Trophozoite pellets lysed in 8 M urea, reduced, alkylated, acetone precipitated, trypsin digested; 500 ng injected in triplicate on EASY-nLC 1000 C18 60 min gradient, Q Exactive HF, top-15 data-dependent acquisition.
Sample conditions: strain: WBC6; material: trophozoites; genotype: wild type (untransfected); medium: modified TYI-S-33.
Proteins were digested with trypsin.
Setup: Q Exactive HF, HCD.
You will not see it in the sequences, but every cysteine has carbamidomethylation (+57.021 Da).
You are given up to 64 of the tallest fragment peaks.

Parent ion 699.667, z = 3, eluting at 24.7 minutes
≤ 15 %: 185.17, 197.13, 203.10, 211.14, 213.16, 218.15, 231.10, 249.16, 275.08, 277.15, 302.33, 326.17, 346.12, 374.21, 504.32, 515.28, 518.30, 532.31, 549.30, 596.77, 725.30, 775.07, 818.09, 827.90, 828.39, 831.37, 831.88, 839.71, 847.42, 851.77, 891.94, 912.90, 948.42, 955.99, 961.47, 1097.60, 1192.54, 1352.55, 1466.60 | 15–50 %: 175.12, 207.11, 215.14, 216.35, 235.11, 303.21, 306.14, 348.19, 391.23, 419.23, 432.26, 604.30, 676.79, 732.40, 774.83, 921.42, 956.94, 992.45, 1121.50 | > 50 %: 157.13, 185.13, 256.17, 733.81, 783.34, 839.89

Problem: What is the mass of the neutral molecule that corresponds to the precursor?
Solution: The expression (m/z − 1.00728) × 3 evaluates to 2095.979 Da.

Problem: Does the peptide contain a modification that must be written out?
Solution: No, none.

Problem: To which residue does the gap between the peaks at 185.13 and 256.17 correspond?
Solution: The peaks are 71.04 apart, matching alanine (A) with residue mass 71.04.

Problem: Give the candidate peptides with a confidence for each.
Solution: LAAYLVNCACNDKGDEKR
ID confidence: very high
Not ruled out: -

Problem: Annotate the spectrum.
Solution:
mz,ion
175.12,y_1
303.21,y_2
432.26,y_3
604.30,y_5
732.40,y_6
847.42,y_7
961.47,y_8
1121.50,y_9
1192.54,y_10
596.77,y_10++
676.79,y_11++
1466.60,y_12
733.81,y_12++
783.34,y_13++
839.89,y_14++
921.42,y_15++
956.94,y_16++
992.45,y_17++
185.13,b_2
256.17,b_3
419.23,b_4
532.31,b_5
725.30,y_12-NH3++
774.83,y_13-NH3++
831.37,y_14-NH3++
912.90,y_15-NH3++
948.42,y_16-NH3++
157.13,a_2
391.23,a_4
504.32,a_5
185.17,internal LV-CO
207.11,internal AY-CO
213.16,internal LV
235.11,internal AY
249.16,internal YL-CO
275.08,internal NC
277.15,internal YL
306.14,internal AAY
346.12,internal NCA
348.19,internal AYL